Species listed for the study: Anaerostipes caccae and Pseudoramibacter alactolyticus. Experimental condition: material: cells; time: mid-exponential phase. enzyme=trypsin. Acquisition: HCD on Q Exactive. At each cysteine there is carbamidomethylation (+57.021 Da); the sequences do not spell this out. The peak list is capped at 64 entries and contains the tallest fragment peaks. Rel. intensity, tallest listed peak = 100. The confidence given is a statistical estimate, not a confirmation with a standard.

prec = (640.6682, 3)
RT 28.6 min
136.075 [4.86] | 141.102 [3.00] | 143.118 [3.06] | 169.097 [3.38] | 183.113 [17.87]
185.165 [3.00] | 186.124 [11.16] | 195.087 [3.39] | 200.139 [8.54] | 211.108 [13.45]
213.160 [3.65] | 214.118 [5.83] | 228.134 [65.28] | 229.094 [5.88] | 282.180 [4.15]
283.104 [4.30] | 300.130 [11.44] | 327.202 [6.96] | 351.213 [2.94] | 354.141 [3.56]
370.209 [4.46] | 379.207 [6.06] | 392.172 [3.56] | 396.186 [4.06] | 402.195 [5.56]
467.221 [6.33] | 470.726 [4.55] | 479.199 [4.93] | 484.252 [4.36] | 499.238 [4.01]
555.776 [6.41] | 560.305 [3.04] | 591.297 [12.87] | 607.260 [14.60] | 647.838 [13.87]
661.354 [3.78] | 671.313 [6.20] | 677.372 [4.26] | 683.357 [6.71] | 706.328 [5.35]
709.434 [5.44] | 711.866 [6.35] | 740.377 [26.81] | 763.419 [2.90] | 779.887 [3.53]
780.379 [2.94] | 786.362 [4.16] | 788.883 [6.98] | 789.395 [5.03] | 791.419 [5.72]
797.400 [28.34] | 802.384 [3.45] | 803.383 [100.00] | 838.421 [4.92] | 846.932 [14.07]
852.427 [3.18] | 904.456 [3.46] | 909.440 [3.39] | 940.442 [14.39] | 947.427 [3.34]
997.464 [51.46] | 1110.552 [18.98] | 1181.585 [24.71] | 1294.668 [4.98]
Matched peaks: 186.124 internal-NV-28; 195.087 internal-GH; 200.139 a2; 211.108 b2-17; 214.118 internal-NV; 228.134 b2; 229.094 internal-NGG; 300.130 internal-NGGA; 327.202 b3; 379.207 internal-AIGH; 392.172 y3; 402.195 y8^2+; 470.726 y9^2+; 479.199 y4; 499.238 y10^2+; 555.776 y11^2+; 591.297 y12^2+; 607.260 y6; 647.838 y13^2+; 677.372 b15-17^2+; 683.357 y14^2+; 706.328 y7; 711.866 y15^2+; 740.377 y16^2+; 786.362 y8-17; 788.883 y17-17^2+; 797.400 y17^2+; 803.383 y8; 838.421 y18-17^2+; 846.932 y18^2+; 940.442 y9; 997.464 y10; 1110.552 y11; 1181.585 y12; 1294.668 y13
ID: LNVNGGAIAIGHPVGASGCR - 99%
Molecular formula: C80H134N28O25S; Calculated monoisotopic mass: 1918.9796 Da; Precursor error: +1.7 ppm; Share of listed intensity explained: 81%; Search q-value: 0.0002; Species: Anaerostipes caccae; Stretches of unproven order: L1-N2, G15-A16, G18-R20